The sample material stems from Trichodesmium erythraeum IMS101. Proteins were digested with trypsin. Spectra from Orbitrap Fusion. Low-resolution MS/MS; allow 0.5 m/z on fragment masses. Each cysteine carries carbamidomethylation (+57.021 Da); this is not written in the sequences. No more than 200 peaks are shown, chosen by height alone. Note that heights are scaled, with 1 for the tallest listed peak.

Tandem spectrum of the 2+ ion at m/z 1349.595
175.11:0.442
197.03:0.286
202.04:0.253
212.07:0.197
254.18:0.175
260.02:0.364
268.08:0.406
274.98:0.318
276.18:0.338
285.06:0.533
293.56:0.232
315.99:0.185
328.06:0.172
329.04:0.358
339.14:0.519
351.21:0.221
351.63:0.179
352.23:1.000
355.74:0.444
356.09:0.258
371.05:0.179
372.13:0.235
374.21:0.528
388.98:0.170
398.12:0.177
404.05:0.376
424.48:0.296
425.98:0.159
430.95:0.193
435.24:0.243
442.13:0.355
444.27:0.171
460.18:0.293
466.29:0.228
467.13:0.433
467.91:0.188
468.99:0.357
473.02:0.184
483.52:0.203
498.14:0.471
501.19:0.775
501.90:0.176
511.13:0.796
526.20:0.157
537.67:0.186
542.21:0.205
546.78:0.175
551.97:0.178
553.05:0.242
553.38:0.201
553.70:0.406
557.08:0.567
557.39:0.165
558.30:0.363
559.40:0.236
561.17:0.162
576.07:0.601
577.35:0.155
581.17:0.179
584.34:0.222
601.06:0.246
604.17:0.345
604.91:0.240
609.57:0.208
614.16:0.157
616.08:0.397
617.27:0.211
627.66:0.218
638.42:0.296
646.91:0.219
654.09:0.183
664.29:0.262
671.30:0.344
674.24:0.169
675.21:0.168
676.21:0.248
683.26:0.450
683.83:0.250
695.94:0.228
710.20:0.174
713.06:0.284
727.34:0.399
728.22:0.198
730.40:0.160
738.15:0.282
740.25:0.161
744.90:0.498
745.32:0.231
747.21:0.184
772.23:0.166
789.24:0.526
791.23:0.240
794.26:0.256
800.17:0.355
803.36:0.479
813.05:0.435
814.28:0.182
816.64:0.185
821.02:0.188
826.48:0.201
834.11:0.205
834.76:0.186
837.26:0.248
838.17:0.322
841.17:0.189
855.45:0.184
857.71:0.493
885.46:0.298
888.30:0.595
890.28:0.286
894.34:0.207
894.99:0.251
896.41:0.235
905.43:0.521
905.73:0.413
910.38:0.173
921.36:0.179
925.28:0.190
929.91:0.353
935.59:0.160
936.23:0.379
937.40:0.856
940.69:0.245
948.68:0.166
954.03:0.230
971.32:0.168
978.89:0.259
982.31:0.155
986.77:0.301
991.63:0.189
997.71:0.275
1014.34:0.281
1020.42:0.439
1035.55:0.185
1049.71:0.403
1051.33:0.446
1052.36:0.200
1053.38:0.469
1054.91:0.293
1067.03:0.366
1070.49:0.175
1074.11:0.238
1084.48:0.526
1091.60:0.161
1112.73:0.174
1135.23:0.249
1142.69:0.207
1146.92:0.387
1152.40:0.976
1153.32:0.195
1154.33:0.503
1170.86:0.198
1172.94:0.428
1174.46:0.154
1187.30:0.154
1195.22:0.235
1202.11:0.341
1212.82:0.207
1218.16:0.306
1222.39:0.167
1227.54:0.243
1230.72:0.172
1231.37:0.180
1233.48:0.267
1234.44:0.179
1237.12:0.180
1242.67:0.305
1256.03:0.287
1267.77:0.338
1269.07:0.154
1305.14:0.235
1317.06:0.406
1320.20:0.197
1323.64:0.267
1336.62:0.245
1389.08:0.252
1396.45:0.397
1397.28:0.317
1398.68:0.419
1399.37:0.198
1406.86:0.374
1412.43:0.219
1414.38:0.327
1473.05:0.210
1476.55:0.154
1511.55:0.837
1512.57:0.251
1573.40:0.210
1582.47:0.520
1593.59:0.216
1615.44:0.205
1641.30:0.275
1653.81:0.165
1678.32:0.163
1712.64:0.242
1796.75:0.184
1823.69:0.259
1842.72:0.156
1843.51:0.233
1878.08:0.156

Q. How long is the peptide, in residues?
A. 24 residues in total.

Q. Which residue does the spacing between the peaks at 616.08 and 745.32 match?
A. The residue matching the gap of 129.24 is glutamate (E), residue mass 129.04.

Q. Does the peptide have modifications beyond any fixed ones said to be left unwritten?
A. No modification to report.

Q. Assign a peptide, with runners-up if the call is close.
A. SNTAIEEIEEADMITDFNVGDNDR, very high, 99%

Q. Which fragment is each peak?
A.
y1 175.11
b2 202.04
a3 274.98
b3-18 285.06
b4-18 356.09
b4 374.21
y3 404.05
y5 576.07
b6 616.08
b6 isotope 617.27
y6 675.21
b7 745.32
y7-17 772.23
y7 789.24
y8 936.23
y9 1051.33
y9 isotope 1052.36
y10 1152.40
y10 isotope 1153.32
b11 1187.30
y12 1396.45
y12 isotope 1397.28
y13 1511.55
y13 isotope 1512.57
y14 1582.47
y16-17 1823.69